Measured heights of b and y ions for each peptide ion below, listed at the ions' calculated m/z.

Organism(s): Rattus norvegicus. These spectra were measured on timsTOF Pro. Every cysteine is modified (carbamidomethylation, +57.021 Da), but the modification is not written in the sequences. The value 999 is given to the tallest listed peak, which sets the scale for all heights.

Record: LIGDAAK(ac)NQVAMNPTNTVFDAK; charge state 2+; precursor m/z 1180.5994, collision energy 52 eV
m/z 218.15 intensiteit 503 [y2]
m/z 333.18 intensiteit 877 [y3]
m/z 399.22 intensiteit 374 [b4]
m/z 470.26 intensiteit 338 [b5]
m/z 480.25 intensiteit 496 [y4]
m/z 541.30 intensiteit 295 [b6]
m/z 579.31 intensiteit 374 [y5]
m/z 680.36 intensiteit 460 [y6]
m/z 711.40 intensiteit 704 [b7]
m/z 794.40 intensiteit 338 [y7]
m/z 825.45 intensiteit 446 [b8]
m/z 895.45 intensiteit 395 [y8]
m/z 953.51 intensiteit 625 [b9]
m/z 992.50 intensiteit 999 [y9]
m/z 1052.57 intensiteit 510 [b10]
m/z 1106.55 intensiteit 446 [y10]
m/z 1123.61 intensiteit 388 [b11]
m/z 1237.59 intensiteit 309 [y11]
m/z 1254.65 intensiteit 295 [b12]
m/z 1308.63 intensiteit 489 [y12]
m/z 1368.69 intensiteit 237 [b13]
m/z 1407.69 intensiteit 180 [y13]
m/z 1535.75 intensiteit 395 [y14]
m/z 1649.80 intensiteit 331 [y15]
m/z 1680.84 intensiteit 172 [b16]

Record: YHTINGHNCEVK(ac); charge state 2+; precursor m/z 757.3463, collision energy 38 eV
m/z 288.19 intensiteit 485 [y2]
m/z 301.13 intensiteit 999 [b2]
m/z 402.18 intensiteit 491 [b3]
m/z 515.26 intensiteit 403 [b4]
m/z 577.27 intensiteit 315 [y4]
m/z 629.30 intensiteit 456 [b5]
m/z 686.33 intensiteit 240 [b6]
m/z 691.31 intensiteit 356 [y5]
m/z 823.38 intensiteit 467 [b7]
m/z 828.37 intensiteit 304 [y6]
m/z 885.39 intensiteit 485 [y7]
m/z 937.43 intensiteit 286 [b8]
m/z 999.43 intensiteit 304 [y8]
m/z 1097.46 intensiteit 321 [b9]
m/z 1112.52 intensiteit 210 [y9]
m/z 1213.56 intensiteit 374 [y10]
m/z 1226.50 intensiteit 386 [b10]
m/z 1325.57 intensiteit 280 [b11]

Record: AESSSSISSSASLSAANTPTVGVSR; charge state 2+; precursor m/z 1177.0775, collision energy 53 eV
m/z 418.24 intensiteit 571 [y4]
m/z 715.41 intensiteit 812 [y7]
m/z 749.33 intensiteit 999 [b8]
m/z 816.46 intensiteit 241 [y8]
m/z 930.50 intensiteit 241 [y9]
m/z 994.43 intensiteit 263 [b11]
m/z 1001.54 intensiteit 593 [y10]
m/z 1072.57 intensiteit 417 [y11]
m/z 1081.46 intensiteit 362 [b12]
m/z 1272.69 intensiteit 340 [y13]
m/z 1537.70 intensiteit 230 [b17]

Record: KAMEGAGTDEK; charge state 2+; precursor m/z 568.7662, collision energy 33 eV
m/z 276.16 intensiteit 507 [y2]
m/z 391.18 intensiteit 507 [y3]
m/z 460.22 intensiteit 291 [b4]
m/z 549.25 intensiteit 298 [y5]
m/z 588.28 intensiteit 522 [b6]
m/z 645.30 intensiteit 373 [b7]
m/z 677.31 intensiteit 320 [y7]
m/z 806.35 intensiteit 328 [y8]
m/z 861.38 intensiteit 515 [b9]
m/z 937.39 intensiteit 425 [y9]
m/z 990.42 intensiteit 999 [b10]
m/z 1008.43 intensiteit 388 [y10]

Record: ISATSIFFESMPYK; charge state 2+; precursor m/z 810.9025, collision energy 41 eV
m/z 373.21 intensiteit 228 [b4]
m/z 407.23 intensiteit 955 [y3]
m/z 460.24 intensiteit 386 [b5]
m/z 625.30 intensiteit 596 [y5]
m/z 754.34 intensiteit 666 [y6]
m/z 867.46 intensiteit 815 [b8]
m/z 901.41 intensiteit 999 [y7]
m/z 996.50 intensiteit 280 [b9]
m/z 1048.48 intensiteit 298 [y8]
m/z 1161.56 intensiteit 543 [y9]
m/z 1214.58 intensiteit 193 [b11]
m/z 1248.60 intensiteit 526 [y10]
m/z 1349.64 intensiteit 96 [y11]
m/z 1420.68 intensiteit 482 [y12]
m/z 1507.71 intensiteit 96 [y13]

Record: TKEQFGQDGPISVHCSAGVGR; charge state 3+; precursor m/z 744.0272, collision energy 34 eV
m/z 388.23 intensiteit 827 [y4]
m/z 648.83 intensiteit 535 [y13 2+]
m/z 706.33 intensiteit 464 [y7]
m/z 706.34 intensiteit 646 [y14 2+]
m/z 770.37 intensiteit 999 [y15 2+]
m/z 798.88 intensiteit 737 [y16 2+]
m/z 819.40 intensiteit 262 [b7]
m/z 843.39 intensiteit 212 [y8]
m/z 872.42 intensiteit 928 [y17 2+]
m/z 934.43 intensiteit 282 [b8]
m/z 936.44 intensiteit 565 [y18 2+]
m/z 942.46 intensiteit 585 [y9]
m/z 1000.97 intensiteit 767 [y19 2+]
m/z 1387.69 intensiteit 222 [b13]

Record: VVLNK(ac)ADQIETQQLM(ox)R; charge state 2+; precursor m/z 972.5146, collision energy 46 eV
m/z 199.14 intensiteit 308 [b2]
m/z 312.23 intensiteit 195 [b3]
m/z 322.15 intensiteit 372 [y2]
m/z 426.27 intensiteit 325 [b4]
m/z 435.24 intensiteit 488 [y3]
m/z 563.30 intensiteit 511 [y4]
m/z 596.38 intensiteit 511 [b5]
m/z 667.41 intensiteit 999 [b6]
m/z 691.36 intensiteit 354 [y5]
m/z 782.44 intensiteit 534 [b7]
m/z 792.40 intensiteit 421 [y6]
m/z 910.50 intensiteit 279 [b8]
m/z 921.45 intensiteit 456 [y7]
m/z 1023.58 intensiteit 404 [b9]
m/z 1034.53 intensiteit 520 [y8]
m/z 1152.63 intensiteit 197 [b10]
m/z 1162.59 intensiteit 232 [y9]
m/z 1253.67 intensiteit 128 [b11]
m/z 1277.62 intensiteit 116 [y10]
m/z 1348.65 intensiteit 482 [y11]
m/z 1381.73 intensiteit 70 [b12]
m/z 1509.79 intensiteit 107 [b13]
m/z 1518.76 intensiteit 32 [y12]
m/z 1632.80 intensiteit 107 [y13]

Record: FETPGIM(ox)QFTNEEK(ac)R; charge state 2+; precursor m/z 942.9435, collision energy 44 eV
m/z 345.22 intensiteit 810 [y2]
m/z 378.17 intensiteit 820 [b3]
m/z 474.27 intensiteit 421 [y3]
m/z 603.31 intensiteit 946 [y4]
m/z 645.32 intensiteit 484 [b6]
m/z 717.35 intensiteit 704 [y5]
m/z 792.36 intensiteit 999 [b7]
m/z 818.40 intensiteit 452 [y6]
m/z 965.47 intensiteit 599 [y7]
m/z 1067.49 intensiteit 421 [b9]
m/z 1093.53 intensiteit 768 [y8]
m/z 1168.53 intensiteit 599 [b10]
m/z 1240.56 intensiteit 126 [y9]
m/z 1410.67 intensiteit 515 [y11]
m/z 1411.62 intensiteit 347 [b12]
m/z 1507.72 intensiteit 263 [y12]

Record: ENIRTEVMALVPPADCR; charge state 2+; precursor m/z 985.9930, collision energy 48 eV
m/z 244.09 intensiteit 55 [b2]
m/z 335.15 intensiteit 56 [y2]
m/z 357.18 intensiteit 45 [b3]
m/z 450.18 intensiteit 36 [y3]
m/z 521.21 intensiteit 78 [y4]
m/z 618.27 intensiteit 83 [y5]
m/z 715.32 intensiteit 999 [y6]
m/z 814.39 intensiteit 323 [y7]
m/z 927.47 intensiteit 106 [y8]
m/z 998.51 intensiteit 66 [y9]
m/z 1129.55 intensiteit 124 [y10]
m/z 1228.62 intensiteit 39 [y11]
m/z 1357.66 intensiteit 39 [y12]
m/z 1458.71 intensiteit 55 [y13]